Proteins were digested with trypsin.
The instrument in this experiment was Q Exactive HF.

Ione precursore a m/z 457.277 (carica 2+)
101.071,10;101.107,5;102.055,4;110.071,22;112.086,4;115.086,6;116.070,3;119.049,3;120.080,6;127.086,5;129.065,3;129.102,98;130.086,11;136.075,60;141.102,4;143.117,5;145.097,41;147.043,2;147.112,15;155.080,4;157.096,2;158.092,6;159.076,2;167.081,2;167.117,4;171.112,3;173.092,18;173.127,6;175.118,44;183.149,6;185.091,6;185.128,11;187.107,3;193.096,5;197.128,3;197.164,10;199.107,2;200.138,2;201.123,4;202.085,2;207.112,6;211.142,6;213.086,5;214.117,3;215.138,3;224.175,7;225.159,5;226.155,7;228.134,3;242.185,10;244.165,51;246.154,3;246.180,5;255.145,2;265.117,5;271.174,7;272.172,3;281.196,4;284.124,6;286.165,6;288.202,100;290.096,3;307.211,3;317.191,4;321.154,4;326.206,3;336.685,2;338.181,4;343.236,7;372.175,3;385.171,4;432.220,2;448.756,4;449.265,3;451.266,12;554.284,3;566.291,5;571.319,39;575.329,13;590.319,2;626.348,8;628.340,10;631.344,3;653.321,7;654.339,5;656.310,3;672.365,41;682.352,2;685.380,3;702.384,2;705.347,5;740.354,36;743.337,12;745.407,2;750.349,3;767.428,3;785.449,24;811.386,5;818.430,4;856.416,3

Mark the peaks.
101.107 a1 | 112.086 Imm-R-NH3 | 158.092 y1-NH3 | 175.118 y1 | 224.175 b2-H2O | 225.159 b2-NH3 | 242.185 b2 | 271.174 y2-NH3 | 284.124 internal-PAD | 286.165 y5++ | 288.202 y2 | 326.206 b3-NH3 | 336.685 y6++ | 343.236 b3 | 385.171 internal-TPAD | 448.756 p-NH3++ | 554.284 y5-NH3 | 571.319 y5 | 626.348 b6 | 672.365 y6 | 785.449 y7

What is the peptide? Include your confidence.
KLTPADIR (0.95)

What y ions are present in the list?
y1, y2, y5, y6 and y7.

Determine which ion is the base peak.
m/z 288.202 is labelled y2, which refers to the last 2 residues (IR), charge 1+.